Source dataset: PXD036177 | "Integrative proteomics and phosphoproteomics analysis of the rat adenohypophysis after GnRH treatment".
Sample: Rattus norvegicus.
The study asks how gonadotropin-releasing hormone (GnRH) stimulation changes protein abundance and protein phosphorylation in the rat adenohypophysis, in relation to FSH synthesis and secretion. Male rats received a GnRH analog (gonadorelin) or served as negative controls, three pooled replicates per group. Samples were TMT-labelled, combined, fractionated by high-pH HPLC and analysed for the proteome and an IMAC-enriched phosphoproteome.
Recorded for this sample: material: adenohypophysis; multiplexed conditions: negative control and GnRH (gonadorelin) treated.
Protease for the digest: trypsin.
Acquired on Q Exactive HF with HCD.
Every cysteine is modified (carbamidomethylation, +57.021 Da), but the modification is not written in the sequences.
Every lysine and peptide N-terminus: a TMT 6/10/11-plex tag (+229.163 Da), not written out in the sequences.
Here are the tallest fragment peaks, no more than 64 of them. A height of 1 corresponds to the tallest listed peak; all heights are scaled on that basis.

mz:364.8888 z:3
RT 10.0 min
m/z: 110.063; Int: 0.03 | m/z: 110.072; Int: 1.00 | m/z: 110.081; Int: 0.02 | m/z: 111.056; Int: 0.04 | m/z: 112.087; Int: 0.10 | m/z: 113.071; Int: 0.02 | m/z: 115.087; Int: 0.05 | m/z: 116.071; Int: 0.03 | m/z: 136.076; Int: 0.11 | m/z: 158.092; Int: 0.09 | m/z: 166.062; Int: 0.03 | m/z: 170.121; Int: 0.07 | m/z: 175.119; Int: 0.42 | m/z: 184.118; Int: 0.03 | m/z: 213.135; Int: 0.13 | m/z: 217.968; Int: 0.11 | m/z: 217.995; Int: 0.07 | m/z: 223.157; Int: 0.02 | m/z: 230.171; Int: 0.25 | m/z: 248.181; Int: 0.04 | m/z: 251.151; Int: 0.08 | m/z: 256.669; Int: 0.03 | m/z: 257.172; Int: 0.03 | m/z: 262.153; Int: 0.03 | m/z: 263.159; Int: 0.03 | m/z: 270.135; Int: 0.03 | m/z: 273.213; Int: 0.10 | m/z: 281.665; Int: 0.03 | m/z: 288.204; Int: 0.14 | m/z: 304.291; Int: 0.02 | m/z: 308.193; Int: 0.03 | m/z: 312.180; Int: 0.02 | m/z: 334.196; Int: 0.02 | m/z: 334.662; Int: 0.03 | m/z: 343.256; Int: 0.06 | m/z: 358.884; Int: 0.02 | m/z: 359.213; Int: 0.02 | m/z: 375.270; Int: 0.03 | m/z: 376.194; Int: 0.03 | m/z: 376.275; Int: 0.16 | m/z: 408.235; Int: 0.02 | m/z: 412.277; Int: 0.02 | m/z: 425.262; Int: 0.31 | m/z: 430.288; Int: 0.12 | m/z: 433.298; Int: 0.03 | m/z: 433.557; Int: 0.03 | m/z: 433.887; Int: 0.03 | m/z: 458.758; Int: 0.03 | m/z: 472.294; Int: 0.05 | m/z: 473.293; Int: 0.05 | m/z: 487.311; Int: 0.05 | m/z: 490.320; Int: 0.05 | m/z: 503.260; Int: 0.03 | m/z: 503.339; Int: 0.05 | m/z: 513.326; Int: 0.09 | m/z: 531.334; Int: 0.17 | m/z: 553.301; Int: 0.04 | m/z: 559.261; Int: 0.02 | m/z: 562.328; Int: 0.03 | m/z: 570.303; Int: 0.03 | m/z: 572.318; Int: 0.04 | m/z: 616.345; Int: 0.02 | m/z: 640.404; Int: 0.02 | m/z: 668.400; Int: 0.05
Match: LSTHHLR
How sure: 0.99
PTMs: only the fixed ones
Error: +3.9 ppm
Share of listed intensity explained: 65%
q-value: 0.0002
Protein's organism: Rattus norvegicus
Neutral mass: 1091.645 Da
What each peak is: 110.072 = imm. H, 112.087 = imm. R-NH3, 158.092 = y1-NH3, 175.119 = y1, 213.135 = y3++, 223.157 = HL-CO internal, 230.171 = intact tag, 251.151 = HL internal, 281.665 = y4++, 288.204 = y2, 343.256 = b1, 358.884 = precursor-H2O+++, 359.213 = precursor-NH3+++, 408.235 = y3-NH3, 412.277 = b2-H2O, 425.262 = y3, 430.288 = b2, 503.339 = a3, 513.326 = b3-H2O, 531.334 = b3, 562.328 = y4, 640.404 = a4, 668.400 = b4